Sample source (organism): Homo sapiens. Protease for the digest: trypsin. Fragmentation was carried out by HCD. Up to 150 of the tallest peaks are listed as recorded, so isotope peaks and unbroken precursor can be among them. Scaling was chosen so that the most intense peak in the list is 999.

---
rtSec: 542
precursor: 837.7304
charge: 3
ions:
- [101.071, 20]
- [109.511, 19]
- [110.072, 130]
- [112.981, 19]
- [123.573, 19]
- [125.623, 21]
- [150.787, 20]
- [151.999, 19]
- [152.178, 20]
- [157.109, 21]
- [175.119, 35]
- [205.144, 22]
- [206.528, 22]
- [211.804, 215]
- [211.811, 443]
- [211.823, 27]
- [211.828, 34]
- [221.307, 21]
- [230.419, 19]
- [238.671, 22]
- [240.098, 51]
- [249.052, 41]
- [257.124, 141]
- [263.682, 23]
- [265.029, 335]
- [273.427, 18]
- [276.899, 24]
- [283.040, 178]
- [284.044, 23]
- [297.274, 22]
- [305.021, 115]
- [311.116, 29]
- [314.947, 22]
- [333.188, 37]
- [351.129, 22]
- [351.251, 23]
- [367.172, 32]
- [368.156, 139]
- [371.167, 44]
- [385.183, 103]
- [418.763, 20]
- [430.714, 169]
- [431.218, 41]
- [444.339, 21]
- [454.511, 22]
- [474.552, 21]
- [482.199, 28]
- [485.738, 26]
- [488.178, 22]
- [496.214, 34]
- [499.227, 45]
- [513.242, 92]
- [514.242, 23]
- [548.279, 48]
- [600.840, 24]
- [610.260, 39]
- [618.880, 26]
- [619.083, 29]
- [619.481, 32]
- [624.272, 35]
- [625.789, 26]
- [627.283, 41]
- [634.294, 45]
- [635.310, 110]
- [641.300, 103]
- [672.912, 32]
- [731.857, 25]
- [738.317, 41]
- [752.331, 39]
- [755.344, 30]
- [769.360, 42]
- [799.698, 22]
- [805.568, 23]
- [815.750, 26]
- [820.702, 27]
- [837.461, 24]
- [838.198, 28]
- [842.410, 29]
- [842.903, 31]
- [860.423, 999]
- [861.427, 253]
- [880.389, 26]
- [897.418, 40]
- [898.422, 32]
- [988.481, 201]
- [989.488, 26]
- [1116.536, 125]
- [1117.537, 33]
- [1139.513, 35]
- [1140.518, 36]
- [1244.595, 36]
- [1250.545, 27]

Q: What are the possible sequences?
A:
  QQQQQQQQNQQQQPQSSQGTR [0.99]

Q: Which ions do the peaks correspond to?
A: y_8 (860.423); y_8 iso1 (861.427); y_9 (988.481); y_8^2+ (430.714); b_2 (257.124); b_3-NH3 (368.156); y_10 (1116.536); y_6 (635.310); b_3 (385.183); b_5 (641.300); b_4 (513.242); b_2-NH3 (240.098); y_5 (548.279); internal QQQN (499.227); internal QQN (371.167); b_6 (769.360); y_8^2+ iso1 (431.218); b_7 (897.418); b_6-NH3 (752.331); y_3 (333.188); b_9 iso1 (1140.518); y_11 (1244.595); y_1 (175.119); b_5-NH3 (624.272); b_9 (1139.513); b_4-NH3 (496.214); y_10 iso1 (1117.537); b_7 iso1 (898.422); b_3-H2O (367.172); y_8-H2O (842.410); b_10-NH3 (1250.545); b_7-NH3 (880.389); y_9-H2O^2+ (485.738); y_9 iso1 (989.488); b_4 iso1 (514.242); y_1-H2O (157.109); a_1 (101.071)

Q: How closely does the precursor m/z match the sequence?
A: The deviation from the calculated m/z of 837.7275 is +3.5 ppm.

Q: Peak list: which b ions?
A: b2, b3, b4, b5, b6, b7 and b9.

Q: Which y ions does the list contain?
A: y1, y3, y5, y6, y8, y9, y10 and y11.